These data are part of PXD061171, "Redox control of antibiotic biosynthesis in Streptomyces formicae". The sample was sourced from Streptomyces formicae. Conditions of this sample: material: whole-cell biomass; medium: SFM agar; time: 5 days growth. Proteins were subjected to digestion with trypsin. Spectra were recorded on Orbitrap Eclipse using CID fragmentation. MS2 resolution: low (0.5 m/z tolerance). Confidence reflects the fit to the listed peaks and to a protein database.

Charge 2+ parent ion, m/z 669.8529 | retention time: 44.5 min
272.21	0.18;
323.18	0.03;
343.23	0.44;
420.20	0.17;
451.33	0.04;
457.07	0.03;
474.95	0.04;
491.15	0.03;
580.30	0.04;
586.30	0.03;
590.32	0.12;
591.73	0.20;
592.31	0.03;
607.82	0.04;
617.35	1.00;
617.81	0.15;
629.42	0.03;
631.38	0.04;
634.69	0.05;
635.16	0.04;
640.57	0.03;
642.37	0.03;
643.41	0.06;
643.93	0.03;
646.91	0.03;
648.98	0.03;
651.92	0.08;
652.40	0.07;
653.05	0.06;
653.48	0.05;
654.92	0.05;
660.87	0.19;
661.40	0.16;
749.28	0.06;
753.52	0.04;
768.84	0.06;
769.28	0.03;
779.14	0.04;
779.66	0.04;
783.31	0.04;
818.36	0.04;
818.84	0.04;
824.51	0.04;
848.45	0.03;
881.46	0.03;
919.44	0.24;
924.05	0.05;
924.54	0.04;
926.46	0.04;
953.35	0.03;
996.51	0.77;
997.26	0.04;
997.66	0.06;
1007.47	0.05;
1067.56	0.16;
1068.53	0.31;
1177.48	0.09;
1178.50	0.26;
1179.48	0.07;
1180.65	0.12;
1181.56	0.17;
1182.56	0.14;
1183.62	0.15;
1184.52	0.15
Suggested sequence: [TMTpro]-DAVYAGDAPR, 0.99
Modified residues: a TMTpro tag on the N-terminus | Formula: C52[13C]7H92N14[15N]2O19 | Theoretical neutral mass: 1337.6900 Da | Mass error: +0.9 ppm | Matched intensity: 36% | Protein match: Phosphoglycolate phosphatase (KY5_0709, A0A291Q2L4) | Residues the ladder does not order: P9-R10
Ion assignments:
272.21	0.18 = y2;
323.18	0.03 = none;
343.23	0.44 = y3;
420.20	0.17 = b1;
451.33	0.04 = none;
457.07	0.03 = none;
474.95	0.04 = none;
491.15	0.03 = b2;
580.30	0.04 = none;
586.30	0.03 = y6;
590.32	0.12 = b3;
591.73	0.20 = none;
592.31	0.03 = none;
607.82	0.04 = none;
617.35	1.00 = none;
617.81	0.15 = none;
629.42	0.03 = none;
631.38	0.04 = none;
634.69	0.05 = none;
635.16	0.04 = none;
640.57	0.03 = none;
642.37	0.03 = none;
643.41	0.06 = none;
643.93	0.03 = none;
646.91	0.03 = none;
648.98	0.03 = none;
651.92	0.08 = none;
652.40	0.07 = none;
653.05	0.06 = none;
653.48	0.05 = none;
654.92	0.05 = none;
660.87	0.19 = prec-H2O++;
661.40	0.16 = none;
749.28	0.06 = y7;
753.52	0.04 = b4;
768.84	0.06 = none;
769.28	0.03 = none;
779.14	0.04 = none;
779.66	0.04 = none;
783.31	0.04 = none;
818.36	0.04 = none;
818.84	0.04 = none;
824.51	0.04 = b5;
848.45	0.03 = y8;
881.46	0.03 = b6;
919.44	0.24 = y9;
924.05	0.05 = none;
924.54	0.04 = none;
926.46	0.04 = none;
953.35	0.03 = none;
996.51	0.77 = b7;
997.26	0.04 = none;
997.66	0.06 = none;
1007.47	0.05 = none;
1067.56	0.16 = b8;
1068.53	0.31 = none;
1177.48	0.09 = none;
1178.50	0.26 = none;
1179.48	0.07 = none;
1180.65	0.12 = none;
1181.56	0.17 = none;
1182.56	0.14 = none;
1183.62	0.15 = none;
1184.52	0.15 = none